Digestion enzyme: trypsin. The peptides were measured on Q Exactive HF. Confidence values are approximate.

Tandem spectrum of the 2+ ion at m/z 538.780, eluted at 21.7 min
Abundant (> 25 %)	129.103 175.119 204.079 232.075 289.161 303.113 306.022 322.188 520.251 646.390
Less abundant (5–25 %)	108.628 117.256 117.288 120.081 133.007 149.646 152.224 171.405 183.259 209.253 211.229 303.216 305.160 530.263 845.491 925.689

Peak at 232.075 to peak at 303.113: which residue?
Subtraction gives 71.038, which matches the residue mass of alanine (A) (71.037).

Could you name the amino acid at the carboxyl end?
R (arginine).

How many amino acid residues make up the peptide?
Its length is 9 residues.

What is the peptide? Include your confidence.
{"C[+57.0215]AAQTLEKR": "99%"}

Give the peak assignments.
y1+ 175.119
a2+ 204.079
b2+ 232.075
b3+ 303.113
y2+ 303.216
precursor-NH3++ 530.263
y5+ 646.390
y7+ 845.491

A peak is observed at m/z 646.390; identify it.
m/z 646.390 represents y5+, namely the last 5 residues (TLEKR), charge 1+.